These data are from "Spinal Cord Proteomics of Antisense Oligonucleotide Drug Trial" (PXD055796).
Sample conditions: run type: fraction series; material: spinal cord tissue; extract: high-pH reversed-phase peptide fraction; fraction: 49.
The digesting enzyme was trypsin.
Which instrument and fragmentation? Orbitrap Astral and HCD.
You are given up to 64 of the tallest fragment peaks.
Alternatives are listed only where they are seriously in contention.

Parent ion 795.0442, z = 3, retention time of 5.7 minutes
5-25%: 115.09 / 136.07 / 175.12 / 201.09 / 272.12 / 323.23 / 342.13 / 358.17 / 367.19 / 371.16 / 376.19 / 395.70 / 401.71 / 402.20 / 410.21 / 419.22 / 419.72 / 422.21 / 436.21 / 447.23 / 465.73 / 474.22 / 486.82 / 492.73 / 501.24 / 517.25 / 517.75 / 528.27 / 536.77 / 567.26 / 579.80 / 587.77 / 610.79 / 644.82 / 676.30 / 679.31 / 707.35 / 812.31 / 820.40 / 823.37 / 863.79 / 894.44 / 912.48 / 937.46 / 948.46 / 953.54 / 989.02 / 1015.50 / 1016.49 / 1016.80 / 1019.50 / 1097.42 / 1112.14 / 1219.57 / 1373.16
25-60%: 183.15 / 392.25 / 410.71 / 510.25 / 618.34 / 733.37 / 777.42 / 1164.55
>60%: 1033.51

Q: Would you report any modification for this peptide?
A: Yes. Mods: a TMTpro tag on the N-terminus.

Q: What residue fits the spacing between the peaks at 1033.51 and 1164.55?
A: The gap comes to 131.04. The residue that fits is methionine (M), residue mass 131.04.

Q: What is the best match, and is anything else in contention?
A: (tmtpro)-SPEDSQAAEMPIGSMTASNR
Est. probability: 99%
Next best: nothing close

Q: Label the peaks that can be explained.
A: 1033.51 -> y10, 392.25 -> b1, 618.34 -> b3, 1164.55 -> y11, 733.37 -> b4, 823.37 -> y8, 948.46 -> b6, 820.40 -> b5, 175.12 -> y1, 1016.49 -> y10-NH3, 1219.57 -> b9, 1019.50 -> b7, 342.13 -> internal PED, 272.12 -> internal AAE, 201.09 -> internal AE, 679.31 -> y6, 376.19 -> y3, 447.23 -> y4, 1015.50 -> y10-H2O, 358.17 -> internal SQAA, 517.25 -> y10²⁺

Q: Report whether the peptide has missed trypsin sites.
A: No, none.

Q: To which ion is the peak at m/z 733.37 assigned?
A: That peak, m/z 733.37, is b4: the first 4 residues (SPED), charge 1+.

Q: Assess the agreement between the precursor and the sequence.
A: Calculated m/z 795.0445 implies an error of -0.4 ppm.